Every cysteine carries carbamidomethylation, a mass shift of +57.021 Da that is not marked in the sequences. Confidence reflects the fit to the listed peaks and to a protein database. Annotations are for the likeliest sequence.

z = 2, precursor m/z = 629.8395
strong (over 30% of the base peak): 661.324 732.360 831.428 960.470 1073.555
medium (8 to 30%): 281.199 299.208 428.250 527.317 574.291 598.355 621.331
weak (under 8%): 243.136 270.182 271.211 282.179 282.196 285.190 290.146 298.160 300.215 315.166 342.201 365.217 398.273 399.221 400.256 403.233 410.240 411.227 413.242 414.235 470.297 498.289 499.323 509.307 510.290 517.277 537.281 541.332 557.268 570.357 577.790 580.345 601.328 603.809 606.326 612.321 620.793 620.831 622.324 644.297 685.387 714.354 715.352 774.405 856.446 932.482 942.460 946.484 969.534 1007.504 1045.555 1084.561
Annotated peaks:
y(2) +DR 290.146
y(3) +I 403.233
y(4) +N 517.277
y(5) +G 574.291
y(6) +S 661.324
y(7) +A 732.360
y(8) +V 831.428
y(9) +E 960.470
y(10) +L 1073.555
y(10)++ 537.281
y(11)++ +K 601.328
b(3) +GKL 299.208
b(4) +E 428.250
b(5) +V 527.317
b(6) +A 598.355
b(7) +S 685.387
b(9) +GN 856.446
b(10) +I 969.534
b(11) +D 1084.561
y(5)-NH3 557.268
y(6)-NH3 644.297
y(7)-H2O 714.354
y(9)-H2O 942.460
b(3)-H2O 281.199
b(3)-NH3 282.179
b(4)-H2O 410.240
b(4)-NH3 411.227
b(5)-H2O 509.307
b(5)-NH3 510.290
b(6)-H2O 580.345
a(3) 271.211
a(4) 400.256
a(5) 499.323
a(6) 570.357
p-H2O++ 620.831
p-NH3++ 621.331
int. VASG 315.166
int. LEV 342.201
int. KLEV 470.297
Call: GKLEVASGNIDR
ID confidence: 0.99
Modified residues: none
Monoisotopic mass: 1257.6677 Da
Error: -2.6 ppm
Explained intensity: 90%
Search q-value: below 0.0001

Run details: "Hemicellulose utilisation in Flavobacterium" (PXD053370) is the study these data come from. organism=Flavobacterium sp. F52. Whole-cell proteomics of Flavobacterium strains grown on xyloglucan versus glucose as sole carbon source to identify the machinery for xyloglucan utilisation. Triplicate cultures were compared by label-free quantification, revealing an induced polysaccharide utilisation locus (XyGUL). Sample conditions: strain: DSM2064 (UW101); material: whole cells; medium: minimal A medium with xyloglucan. Digested with trypsin. Which instrument? Orbitrap Fusion.